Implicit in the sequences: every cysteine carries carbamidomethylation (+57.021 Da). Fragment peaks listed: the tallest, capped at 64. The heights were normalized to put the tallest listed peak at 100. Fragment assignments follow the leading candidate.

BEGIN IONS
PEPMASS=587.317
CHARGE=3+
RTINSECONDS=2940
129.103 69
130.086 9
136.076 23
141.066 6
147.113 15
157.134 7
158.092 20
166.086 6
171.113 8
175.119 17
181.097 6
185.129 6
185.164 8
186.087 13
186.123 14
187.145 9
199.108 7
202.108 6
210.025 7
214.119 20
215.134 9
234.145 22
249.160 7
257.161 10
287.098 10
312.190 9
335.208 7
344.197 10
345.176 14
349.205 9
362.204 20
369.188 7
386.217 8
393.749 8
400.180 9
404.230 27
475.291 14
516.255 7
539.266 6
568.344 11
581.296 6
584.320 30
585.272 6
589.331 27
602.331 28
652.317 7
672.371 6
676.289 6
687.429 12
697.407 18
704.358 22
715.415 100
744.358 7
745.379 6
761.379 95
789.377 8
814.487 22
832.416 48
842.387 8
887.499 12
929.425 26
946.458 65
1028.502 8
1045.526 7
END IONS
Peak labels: y1 +K 147.113, y2 +S 234.145, y3 +Q 362.204, y4 +L 475.291, y5 +N 589.331, y6 +D 704.358, y7 +G 761.379, y8 +A 832.416, y9 +N 946.458, y10 +V 1045.526, b3 +AGK 257.161, b4 +F 404.230, b6 +PT 602.331, b7 +L 715.415, b8 +V 814.487, y1-H2O 129.103, y1-NH3 130.086, y3-H2O 344.197, y3-NH3 345.176, y7-NH3 744.358, y9-NH3 929.425, y10-NH3 1028.502, b4-H2O 386.217, b6-H2O 584.320, b7-H2O 697.407, b7-H2O^2+ 349.205, int(NA-CO) 158.092, int(PT-CO) 171.113, int(PT-H2O) 181.097, int(NA) 186.087, int(GK) 186.123, int(PT) 199.108, int(VN) 214.119, int(GDN) 287.098, int(PTL) 312.190, int(GDNL) 400.180
Rank 1: AGKFPTLVNAGDNLQSK, 99%
Modified residues: none; Molecular formula: C77H126N22O25; Intensity explained: 78%; Protein: 60S ribosomal protein L10A (Esi_0005_0219, D8LNU8); Protein positions: 143-159; Observed mass: 1758.929 Da; Order not fixed by the main ion series: A1-K3, P5-T6

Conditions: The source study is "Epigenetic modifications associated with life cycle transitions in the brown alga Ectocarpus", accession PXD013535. Sample source (organism): Ectocarpus siliculosus. Conditions of this sample: strain: Ec32; material: histones from isolated nuclei; extract: acid-extracted histones, SDS-PAGE gel band, protease digest. Proteolysis was carried out with trypsin. The fragmentation method was HCD, and the measurements were made on Q Exactive HF-X.